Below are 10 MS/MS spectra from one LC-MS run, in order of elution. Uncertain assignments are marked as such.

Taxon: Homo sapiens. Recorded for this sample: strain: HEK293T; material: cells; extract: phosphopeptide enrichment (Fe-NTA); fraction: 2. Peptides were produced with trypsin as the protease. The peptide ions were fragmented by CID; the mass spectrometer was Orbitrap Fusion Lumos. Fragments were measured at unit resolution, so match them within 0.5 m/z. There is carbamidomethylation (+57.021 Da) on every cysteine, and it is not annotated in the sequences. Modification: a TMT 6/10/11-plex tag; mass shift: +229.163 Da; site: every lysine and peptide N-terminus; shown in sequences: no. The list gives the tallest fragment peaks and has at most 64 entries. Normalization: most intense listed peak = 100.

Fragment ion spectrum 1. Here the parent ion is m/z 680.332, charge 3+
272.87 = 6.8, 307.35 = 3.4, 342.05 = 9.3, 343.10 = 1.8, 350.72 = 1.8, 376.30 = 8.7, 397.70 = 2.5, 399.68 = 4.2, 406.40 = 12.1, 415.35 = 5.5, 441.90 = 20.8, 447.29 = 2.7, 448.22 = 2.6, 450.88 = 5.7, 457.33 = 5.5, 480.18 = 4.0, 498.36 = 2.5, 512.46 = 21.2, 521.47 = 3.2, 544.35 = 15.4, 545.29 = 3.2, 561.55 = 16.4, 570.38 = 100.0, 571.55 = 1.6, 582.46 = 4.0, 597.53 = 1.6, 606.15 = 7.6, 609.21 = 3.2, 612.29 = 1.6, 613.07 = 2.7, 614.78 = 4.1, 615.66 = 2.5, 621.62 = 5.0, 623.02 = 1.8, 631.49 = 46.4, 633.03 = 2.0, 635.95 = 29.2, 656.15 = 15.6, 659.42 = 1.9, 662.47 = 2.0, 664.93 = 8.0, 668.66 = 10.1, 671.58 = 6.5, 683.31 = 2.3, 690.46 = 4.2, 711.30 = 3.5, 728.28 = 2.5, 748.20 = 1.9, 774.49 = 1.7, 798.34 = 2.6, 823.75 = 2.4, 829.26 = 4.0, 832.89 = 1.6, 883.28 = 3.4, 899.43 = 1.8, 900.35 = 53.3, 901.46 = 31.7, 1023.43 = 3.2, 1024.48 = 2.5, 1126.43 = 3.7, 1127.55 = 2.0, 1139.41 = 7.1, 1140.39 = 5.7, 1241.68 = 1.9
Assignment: VNNGNTAPEDSS[Phospho]PAK, probability 0.90 / VNNGNTAPEDS[Phospho]SPAK, probability 0.05
Too few site-determining ions to place the modification firmly.
Theoretical neutral mass: 2037.9774 Da | Backbone bonds with an ion: 8 of 14 | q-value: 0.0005 | Measured neutral mass: 2037.974 Da
Annotation under the best match:
  376.30 y1
  447.29 y2
  544.35 y3
  798.34 y5
  399.68 y5²⁺
  457.33 y6²⁺
  1139.41 y8
  570.38 y8²⁺
  728.28 b5
  829.26 b6
  900.35 b7
  450.88 b7²⁺
  1126.43 b9
  307.35 y4-H3PO4²⁺
  441.90 b7-H2O²⁺
  561.55 y8-H2O²⁺ or y8-NH3²⁺
  656.15 y10²⁺ or b11-H2O²⁺
  545.29 y3 isotope
  901.46 b7 isotope
  1127.55 b9 isotope
  1140.39 y8 isotope

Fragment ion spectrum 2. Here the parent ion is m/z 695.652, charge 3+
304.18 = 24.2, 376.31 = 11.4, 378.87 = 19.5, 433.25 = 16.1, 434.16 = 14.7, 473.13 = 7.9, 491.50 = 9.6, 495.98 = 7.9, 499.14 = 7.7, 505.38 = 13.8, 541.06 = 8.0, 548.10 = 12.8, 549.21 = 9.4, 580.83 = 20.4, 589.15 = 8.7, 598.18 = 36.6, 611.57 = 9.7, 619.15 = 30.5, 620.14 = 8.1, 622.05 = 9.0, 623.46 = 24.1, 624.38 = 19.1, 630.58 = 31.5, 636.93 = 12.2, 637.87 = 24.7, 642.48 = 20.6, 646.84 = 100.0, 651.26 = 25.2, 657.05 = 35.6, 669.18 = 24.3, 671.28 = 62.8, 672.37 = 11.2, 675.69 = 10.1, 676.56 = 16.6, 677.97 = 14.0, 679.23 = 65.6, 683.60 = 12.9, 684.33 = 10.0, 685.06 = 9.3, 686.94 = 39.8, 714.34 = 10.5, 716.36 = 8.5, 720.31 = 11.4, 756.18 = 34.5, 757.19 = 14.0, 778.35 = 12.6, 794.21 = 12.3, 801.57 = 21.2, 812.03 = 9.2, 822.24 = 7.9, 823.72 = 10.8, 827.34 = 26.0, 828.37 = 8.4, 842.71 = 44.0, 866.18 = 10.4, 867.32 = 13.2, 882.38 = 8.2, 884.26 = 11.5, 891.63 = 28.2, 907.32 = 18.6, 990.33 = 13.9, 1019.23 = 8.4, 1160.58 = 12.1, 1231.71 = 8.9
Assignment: EQS[Phospho]GTIYLQHADEER, probability 0.98
Theoretical neutral mass: 2083.9415 Da | Backbone bonds with an ion: 9 of 14 | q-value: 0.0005 | Measured neutral mass: 2083.934 Da
Annotation:
  304.18 y2
  433.25 y3
  548.10 y4
  619.15 y5
  756.18 y6
  378.87 y6²⁺
  884.26 y7
  499.14 y8²⁺
  1160.58 y9
  580.83 y9²⁺
  716.36 y12²⁺
  891.63 b13²⁺
  714.34 b5-H3PO4
  794.21 b5-H2O
  495.98 b7-H3PO4²⁺
  1231.71 b9-H3PO4
  685.06 b10-H3PO4²⁺
  720.31 b11-H3PO4²⁺
  842.71 b13-H3PO4²⁺
  882.38 b13-H2O²⁺
  827.34 b6-H3PO4 or b12²⁺
  907.32 b6-H2O or b14-H3PO4²⁺
  620.14 y5 isotope
  757.19 y6 isotope

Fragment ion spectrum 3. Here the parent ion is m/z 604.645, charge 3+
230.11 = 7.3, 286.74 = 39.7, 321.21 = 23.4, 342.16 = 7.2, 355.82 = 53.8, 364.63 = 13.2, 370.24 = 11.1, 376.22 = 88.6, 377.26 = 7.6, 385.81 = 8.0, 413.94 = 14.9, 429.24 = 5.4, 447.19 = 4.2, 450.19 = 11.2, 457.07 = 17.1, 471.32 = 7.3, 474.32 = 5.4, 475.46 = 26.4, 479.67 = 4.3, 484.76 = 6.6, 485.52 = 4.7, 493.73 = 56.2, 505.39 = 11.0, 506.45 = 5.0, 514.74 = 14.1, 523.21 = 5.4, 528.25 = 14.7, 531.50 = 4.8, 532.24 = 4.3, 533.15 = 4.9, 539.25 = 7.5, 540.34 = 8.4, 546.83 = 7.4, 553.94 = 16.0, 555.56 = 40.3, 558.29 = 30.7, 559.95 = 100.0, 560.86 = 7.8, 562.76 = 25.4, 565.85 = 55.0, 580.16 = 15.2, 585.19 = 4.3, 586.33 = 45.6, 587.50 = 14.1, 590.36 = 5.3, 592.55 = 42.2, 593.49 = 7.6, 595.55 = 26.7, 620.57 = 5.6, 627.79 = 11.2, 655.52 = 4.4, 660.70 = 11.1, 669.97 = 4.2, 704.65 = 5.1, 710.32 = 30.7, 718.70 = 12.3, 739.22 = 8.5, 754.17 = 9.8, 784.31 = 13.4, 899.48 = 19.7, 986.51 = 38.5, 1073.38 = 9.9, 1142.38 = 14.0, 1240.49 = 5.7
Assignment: QLSPEDSSS[Phospho]PVK, probability 0.95
Theoretical neutral mass: 1810.9120 Da | Backbone bonds with an ion: 10 of 11 | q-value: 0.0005 | Measured neutral mass: 1810.913 Da
Annotation:
  376.22 y1
  475.46 y2
  286.74 y3²⁺
  739.22 y4
  370.24 y4²⁺
  413.94 y5²⁺
  457.07 y6²⁺
  514.74 y7²⁺
  627.79 y9²⁺
  471.32 b2
  558.29 b3
  655.52 b4
  784.31 b5
  899.48 b6
  450.19 b6²⁺
  986.51 b7
  493.73 b7²⁺
  1073.38 b8
  1240.49 b9
  321.21 y4-H3PO4²⁺
  540.34 b3-H2O
  484.76 b7-H2O²⁺
  528.25 b8-H2O²⁺
  377.26 y1 isotope

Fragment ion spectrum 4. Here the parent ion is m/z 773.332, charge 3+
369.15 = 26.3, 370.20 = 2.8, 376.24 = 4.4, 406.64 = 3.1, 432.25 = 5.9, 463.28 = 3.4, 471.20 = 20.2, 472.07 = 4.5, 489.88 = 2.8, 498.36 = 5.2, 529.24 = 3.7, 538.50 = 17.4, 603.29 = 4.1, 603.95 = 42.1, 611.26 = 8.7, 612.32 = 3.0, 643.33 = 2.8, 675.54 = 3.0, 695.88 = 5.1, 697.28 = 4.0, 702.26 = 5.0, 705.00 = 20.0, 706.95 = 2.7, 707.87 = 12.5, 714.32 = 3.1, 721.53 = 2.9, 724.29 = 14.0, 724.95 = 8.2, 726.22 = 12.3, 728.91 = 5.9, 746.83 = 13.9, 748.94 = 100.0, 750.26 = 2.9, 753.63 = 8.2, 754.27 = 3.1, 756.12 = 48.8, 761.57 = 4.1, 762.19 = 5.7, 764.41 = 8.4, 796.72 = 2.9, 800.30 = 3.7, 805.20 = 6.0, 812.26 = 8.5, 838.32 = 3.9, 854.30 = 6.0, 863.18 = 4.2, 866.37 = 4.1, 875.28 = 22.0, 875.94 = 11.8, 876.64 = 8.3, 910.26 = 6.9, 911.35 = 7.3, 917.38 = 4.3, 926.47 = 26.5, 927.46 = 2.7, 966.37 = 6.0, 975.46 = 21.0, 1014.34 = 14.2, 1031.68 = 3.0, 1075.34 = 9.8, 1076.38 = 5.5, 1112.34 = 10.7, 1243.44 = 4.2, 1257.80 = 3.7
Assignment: TAS[Phospho]PEDSDMPDHDLEPPR, probability 0.95
Theoretical neutral mass: 2316.9773 Da | Backbone bonds with an ion: 9 of 17 | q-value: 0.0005 | Measured neutral mass: 2316.974 Da
Annotation:
  369.15 y3
  611.26 y5
  726.22 y6
  432.25 y7²⁺
  1075.34 y9
  538.50 y9²⁺
  603.95 y10²⁺
  705.00 y12²⁺
  762.19 y13²⁺
  875.28 y15²⁺
  910.26 b6
  1112.34 b8
  1243.44 b9
  796.72 b12²⁺
  854.30 b13²⁺
  975.46 b15²⁺
  471.20 b3-H3PO4
  697.28 b5-H3PO4
  812.26 b6-H3PO4
  1014.34 b8-H3PO4
  805.20 b13-H3PO4²⁺
  926.47 b15-H3PO4²⁺
  370.20 y3 isotope
  472.07 b3-H3PO4 isotope
  612.32 y5 isotope
  1076.38 y9 isotope

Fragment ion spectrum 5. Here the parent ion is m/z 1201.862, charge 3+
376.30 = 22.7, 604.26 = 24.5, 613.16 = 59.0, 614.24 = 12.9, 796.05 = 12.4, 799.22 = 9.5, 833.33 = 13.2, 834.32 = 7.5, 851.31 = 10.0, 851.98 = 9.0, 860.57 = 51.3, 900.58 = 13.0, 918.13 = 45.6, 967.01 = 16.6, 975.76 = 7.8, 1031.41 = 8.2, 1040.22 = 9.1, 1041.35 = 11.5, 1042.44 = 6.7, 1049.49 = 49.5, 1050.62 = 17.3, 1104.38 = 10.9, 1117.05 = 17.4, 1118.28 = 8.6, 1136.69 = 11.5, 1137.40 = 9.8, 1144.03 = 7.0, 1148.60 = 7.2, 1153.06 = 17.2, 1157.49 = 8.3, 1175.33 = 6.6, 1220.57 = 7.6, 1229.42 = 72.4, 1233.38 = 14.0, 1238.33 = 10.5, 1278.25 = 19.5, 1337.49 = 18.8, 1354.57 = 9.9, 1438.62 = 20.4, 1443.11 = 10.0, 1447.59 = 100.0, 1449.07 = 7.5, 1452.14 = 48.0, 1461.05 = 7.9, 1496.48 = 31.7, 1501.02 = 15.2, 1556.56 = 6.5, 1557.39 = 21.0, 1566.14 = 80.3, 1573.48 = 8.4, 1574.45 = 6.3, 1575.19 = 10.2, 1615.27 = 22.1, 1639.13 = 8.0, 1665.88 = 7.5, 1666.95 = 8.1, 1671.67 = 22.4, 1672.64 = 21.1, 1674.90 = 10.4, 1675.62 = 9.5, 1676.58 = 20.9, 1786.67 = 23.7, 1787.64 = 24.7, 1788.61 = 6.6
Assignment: MHDGELEEQEEDDEKS[Phospho]DSEGGDLDK, probability 0.95 / MHDGELEEQEEDDEKSDS[Phospho]EGGDLDK, probability 0.05
Too few site-determining ions to place the modification firmly.
Theoretical neutral mass: 3602.5700 Da | Backbone bonds with an ion: 14 of 24 | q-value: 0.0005 | Measured neutral mass: 3602.564 Da
Annotation under the best match:
  376.30 y1
  604.26 y3
  833.33 y6
  1049.49 y8
  967.01 y13²⁺
  1496.48 y22²⁺
  613.16 b3
  799.22 b5
  1041.35 b7
  1556.56 b11
  1671.67 b12
  1786.67 b13
  1137.40 b15²⁺
  1220.57 b16²⁺
  1278.25 b17²⁺
  1443.11 b21²⁺
  1501.02 b22²⁺
  1557.39 b23²⁺
  1031.41 y8-H2O
  796.05 y11-H3PO4²⁺
  860.57 y12-H3PO4²⁺
  900.58 y12-H2O²⁺
  918.13 y13-H3PO4²⁺
  975.76 y14-H3PO4²⁺
  1040.22 y15-H3PO4²⁺
  1104.38 y16-H3PO4²⁺
  1354.57 y20-H3PO4²⁺
  1447.59 y22-H3PO4²⁺
  1229.42 b17-H3PO4²⁺
  1566.14 b24-H3PO4²⁺
  1337.49 b19-H3PO4²⁺ or y19-H2O²⁺
  614.24 b3 isotope
  834.32 y6 isotope
  1042.44 b7 isotope
  1050.62 y8 isotope
  1672.64 b12 isotope
  1787.64 b13 isotope

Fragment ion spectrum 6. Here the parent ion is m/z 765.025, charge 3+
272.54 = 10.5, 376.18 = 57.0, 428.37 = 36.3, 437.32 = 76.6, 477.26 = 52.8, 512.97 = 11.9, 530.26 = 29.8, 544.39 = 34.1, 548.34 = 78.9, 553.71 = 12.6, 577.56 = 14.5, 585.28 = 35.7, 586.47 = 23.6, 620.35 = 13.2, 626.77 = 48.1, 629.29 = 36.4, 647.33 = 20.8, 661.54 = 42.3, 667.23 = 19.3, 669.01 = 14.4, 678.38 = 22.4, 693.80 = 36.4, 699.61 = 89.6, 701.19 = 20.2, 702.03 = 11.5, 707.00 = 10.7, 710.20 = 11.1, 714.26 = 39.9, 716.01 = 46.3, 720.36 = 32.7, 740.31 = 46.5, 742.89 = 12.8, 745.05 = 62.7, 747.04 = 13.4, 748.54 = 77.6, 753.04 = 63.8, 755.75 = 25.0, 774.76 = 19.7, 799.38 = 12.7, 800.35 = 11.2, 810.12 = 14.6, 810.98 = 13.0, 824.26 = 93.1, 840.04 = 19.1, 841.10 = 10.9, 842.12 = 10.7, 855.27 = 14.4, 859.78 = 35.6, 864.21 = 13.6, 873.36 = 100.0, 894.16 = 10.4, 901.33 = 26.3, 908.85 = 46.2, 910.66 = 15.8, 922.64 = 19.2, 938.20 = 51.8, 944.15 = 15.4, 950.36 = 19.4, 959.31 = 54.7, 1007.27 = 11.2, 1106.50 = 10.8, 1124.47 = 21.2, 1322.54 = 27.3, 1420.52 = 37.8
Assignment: AET[Phospho]PTESVS[Phospho]EPEVATK, probability 0.65 / AET[Phospho]PTES[Phospho]VSEPEVATK, probability 0.30
Too few site-determining ions to place the modification firmly.
Measured neutral mass: 2292.053 Da
Annotation under the best match:
  376.18 y1
  477.26 y2
  548.34 y3
  647.33 y4
  437.32 y6²⁺
  585.28 y8²⁺
  678.38 y10²⁺
  742.89 y11²⁺
  938.20 b6
  1124.47 b8
  1420.52 b10
  908.85 b14²⁺
  959.31 b15²⁺
  530.26 y3-H2O
  693.80 y11-H3PO4²⁺
  1007.27 b7-H2O
  553.71 b8-H2O²⁺
  1322.54 b10-H3PO4
  710.20 b11-H3PO4²⁺
  774.76 b12-H3PO4²⁺
  859.78 b14-H3PO4²⁺
  910.66 b15-H3PO4²⁺
  950.36 b15-H2O²⁺
  824.26 b12²⁺ or b13-H3PO4²⁺
  873.36 y6 or b13²⁺

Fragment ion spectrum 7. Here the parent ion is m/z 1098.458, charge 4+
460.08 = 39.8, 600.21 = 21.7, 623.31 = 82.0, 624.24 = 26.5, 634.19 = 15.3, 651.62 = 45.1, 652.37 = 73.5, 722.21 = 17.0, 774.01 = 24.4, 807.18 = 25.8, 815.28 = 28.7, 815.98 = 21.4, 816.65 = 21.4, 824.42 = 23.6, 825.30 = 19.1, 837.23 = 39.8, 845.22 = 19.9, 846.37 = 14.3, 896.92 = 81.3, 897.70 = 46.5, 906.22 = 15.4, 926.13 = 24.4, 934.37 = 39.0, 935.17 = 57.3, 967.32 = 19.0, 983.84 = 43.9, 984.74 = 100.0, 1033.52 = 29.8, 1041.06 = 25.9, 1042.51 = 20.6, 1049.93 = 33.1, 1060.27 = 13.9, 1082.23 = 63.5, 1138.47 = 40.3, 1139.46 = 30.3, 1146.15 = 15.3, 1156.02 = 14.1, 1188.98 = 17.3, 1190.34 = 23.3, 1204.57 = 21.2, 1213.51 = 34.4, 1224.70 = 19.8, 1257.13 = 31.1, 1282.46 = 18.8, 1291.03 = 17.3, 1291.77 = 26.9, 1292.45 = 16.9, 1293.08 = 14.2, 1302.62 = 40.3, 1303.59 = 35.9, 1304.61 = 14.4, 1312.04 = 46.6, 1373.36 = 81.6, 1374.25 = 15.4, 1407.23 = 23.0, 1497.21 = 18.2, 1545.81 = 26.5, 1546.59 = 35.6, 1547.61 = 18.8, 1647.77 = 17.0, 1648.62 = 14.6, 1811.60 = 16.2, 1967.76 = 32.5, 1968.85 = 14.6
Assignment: EIQNMDDNIDETYGVNVQFES[Phospho]DEEEGDEDVYGEVR, probability 0.90
Theoretical neutral mass: 4389.8107 Da | Backbone bonds with an ion: 15 of 34 | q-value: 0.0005 | Measured neutral mass: 4389.803 Da
Annotation:
  460.08 y4
  623.31 y5
  722.21 y6
  837.23 y7
  1138.47 y10
  634.19 y11²⁺
  1042.51 y17²⁺
  1156.02 y19²⁺
  1291.03 y22²⁺
  600.21 b3
  845.22 b5
  1302.62 b9
  1546.59 b11
  774.01 b11²⁺
  1647.77 b12
  824.42 b12²⁺
  1041.06 b16²⁺
  1292.45 b20²⁺
  1033.52 y17-H2O²⁺
  1967.76 y34-H3PO4²⁺
  1282.46 y22-NH3²⁺ or y22-H2O²⁺
  624.24 y5 isotope
  1139.46 y10 isotope
  1303.59 b9 isotope
  1547.61 b11 isotope
  1648.62 b12 isotope

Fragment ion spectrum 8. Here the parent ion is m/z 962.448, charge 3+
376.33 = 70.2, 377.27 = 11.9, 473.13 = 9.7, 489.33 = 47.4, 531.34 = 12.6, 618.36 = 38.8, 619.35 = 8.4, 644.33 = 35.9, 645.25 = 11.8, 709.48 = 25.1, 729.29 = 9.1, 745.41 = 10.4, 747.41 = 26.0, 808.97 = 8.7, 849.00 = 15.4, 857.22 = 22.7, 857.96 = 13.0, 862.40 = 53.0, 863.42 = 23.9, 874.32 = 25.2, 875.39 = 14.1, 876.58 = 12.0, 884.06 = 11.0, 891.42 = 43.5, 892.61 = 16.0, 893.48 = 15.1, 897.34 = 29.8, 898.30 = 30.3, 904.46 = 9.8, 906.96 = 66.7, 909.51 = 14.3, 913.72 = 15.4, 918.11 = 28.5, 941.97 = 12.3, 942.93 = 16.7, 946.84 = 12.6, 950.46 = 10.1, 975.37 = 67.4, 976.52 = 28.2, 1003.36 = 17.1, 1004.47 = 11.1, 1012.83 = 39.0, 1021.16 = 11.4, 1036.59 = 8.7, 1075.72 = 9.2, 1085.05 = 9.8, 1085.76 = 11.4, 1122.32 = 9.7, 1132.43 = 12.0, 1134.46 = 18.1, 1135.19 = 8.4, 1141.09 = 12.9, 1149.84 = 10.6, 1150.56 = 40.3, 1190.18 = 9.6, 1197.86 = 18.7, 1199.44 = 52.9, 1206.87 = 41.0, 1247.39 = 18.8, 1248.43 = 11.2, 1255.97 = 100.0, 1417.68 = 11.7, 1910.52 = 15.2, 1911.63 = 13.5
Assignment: TSLITEEEDS[Phospho]TS[Phospho]EVLDEELK, probability 0.75 / TSLITEEEDST[Phospho]S[Phospho]EVLDEELK, probability 0.20
Too few site-determining ions to place the modification firmly.
Measured neutral mass: 2884.322 Da
Annotation under the best match:
  376.33 y1
  489.33 y2
  618.36 y3
  747.41 y4
  862.40 y5
  975.37 y6
  941.97 y13²⁺
  531.34 b3
  644.33 b4
  745.41 b5
  874.32 b6
  1132.43 b8
  1012.83 b15²⁺
  1134.46 b17²⁺
  1199.44 b18²⁺
  1255.97 b19²⁺
  729.29 y4-H2O
  1417.68 b11-H3PO4
  709.48 b11-H3PO4²⁺
  857.22 b13-H3PO4²⁺
  897.34 b13-H2O²⁺
  946.84 b14-H2O²⁺
  1021.16 b16-H3PO4²⁺
  1085.76 b17-H3PO4²⁺
  1149.84 b18-H3PO4²⁺
  1206.87 b19-H3PO4²⁺
  1003.36 b15-H2O²⁺ or b7
  377.27 y1 isotope
  619.35 y3 isotope
  645.25 b4 isotope
  863.42 y5 isotope
  875.39 b6 isotope
  976.52 y6 isotope

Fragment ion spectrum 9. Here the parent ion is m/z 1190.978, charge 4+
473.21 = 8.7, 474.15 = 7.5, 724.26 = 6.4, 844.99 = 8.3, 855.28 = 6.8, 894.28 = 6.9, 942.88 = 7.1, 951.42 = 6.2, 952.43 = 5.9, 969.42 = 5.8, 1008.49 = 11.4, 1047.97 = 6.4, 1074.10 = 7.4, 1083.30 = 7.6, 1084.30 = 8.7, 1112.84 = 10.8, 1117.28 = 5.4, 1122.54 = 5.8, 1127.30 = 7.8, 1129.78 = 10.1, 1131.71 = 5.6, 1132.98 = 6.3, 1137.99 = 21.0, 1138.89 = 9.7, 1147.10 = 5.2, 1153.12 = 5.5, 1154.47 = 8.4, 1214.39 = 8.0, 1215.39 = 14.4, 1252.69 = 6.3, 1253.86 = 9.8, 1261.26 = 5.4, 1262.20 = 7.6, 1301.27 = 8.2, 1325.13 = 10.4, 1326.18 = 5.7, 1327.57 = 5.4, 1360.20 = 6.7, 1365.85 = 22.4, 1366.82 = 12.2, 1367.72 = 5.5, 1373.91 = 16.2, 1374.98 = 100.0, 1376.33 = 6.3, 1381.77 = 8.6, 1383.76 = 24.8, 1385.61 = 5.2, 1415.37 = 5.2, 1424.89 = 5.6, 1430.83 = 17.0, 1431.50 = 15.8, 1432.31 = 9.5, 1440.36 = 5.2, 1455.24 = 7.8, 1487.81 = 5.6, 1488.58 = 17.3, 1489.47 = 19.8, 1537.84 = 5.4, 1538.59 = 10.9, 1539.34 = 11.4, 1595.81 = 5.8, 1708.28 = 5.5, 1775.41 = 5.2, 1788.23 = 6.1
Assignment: FSEMMNNMGGDEDVDLPEVDGADDDS[Phospho]QDSDDEKM[Oxidation]PDLE, probability 0.55 / FSEMMNNMGGDEDVDLPEVDGADDDSQDS[Phospho]DDEKM[Oxidation]PDLE, probability 0.20 / FSEMMNNM[Oxidation]GGDEDVDLPEVDGADDDSQDS[Phospho]DDEKMPDLE, probability 0.10
Too few site-determining ions to place the modification firmly.
Measured neutral mass: 4759.883 Da
Annotation under the best match:
  473.21 y4
  1538.59 y11
  1261.26 y20²⁺
  1373.91 y22²⁺
  1430.83 y23²⁺
  1537.84 y25²⁺
  724.26 b4
  855.28 b5
  969.42 b6
  1083.30 b7
  1214.39 b8
  1325.13 y22-H3PO4²⁺
  1381.77 y23-H3PO4²⁺
  1708.28 y28-H2O²⁺
  1539.34 b26-H2O²⁺
  1488.58 y24²⁺ or y25-H3PO4²⁺

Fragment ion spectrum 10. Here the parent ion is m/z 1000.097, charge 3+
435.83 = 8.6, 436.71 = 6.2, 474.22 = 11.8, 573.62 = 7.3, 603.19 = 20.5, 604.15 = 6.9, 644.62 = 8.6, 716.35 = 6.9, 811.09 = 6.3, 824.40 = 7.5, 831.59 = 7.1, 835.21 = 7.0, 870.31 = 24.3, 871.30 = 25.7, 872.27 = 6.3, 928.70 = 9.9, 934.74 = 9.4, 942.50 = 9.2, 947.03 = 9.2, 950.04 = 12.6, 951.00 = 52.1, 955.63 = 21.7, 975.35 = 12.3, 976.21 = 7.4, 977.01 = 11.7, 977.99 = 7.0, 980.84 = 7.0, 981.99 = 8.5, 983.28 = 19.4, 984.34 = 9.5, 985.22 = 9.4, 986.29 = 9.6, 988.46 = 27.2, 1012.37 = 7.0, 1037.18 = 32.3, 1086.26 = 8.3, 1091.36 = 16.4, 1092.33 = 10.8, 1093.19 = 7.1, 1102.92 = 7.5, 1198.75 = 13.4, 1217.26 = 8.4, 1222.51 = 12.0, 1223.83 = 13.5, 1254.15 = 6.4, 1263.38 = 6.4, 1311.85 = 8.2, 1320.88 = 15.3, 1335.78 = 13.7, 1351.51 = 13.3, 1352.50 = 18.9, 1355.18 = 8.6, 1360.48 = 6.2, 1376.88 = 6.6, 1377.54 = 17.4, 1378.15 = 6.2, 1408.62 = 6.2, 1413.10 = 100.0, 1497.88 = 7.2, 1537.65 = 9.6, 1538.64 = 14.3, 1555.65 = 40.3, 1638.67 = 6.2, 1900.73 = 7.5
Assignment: TLEEEEMMEGETNFSS[Phospho]EIEDLAR, probability 0.60 / TLEEEEMMEGETNFS[Phospho]SEIEDLAR, probability 0.30
Too few site-determining ions to place the modification firmly.
Measured neutral mass: 2997.269 Da
Annotation under the best match:
  474.22 y4
  603.19 y5
  716.35 y6
  1012.37 y8
  1360.48 y11
  824.40 y14²⁺
  1091.36 b7
  1222.51 b8
  1351.51 b9
  1408.62 b10
  1537.65 b11
  1638.67 b12
  1198.75 b18²⁺
  1320.88 b20²⁺
  1377.54 b21²⁺
  1254.15 b19-H2O²⁺
  604.15 y5 isotope
  1092.33 b7 isotope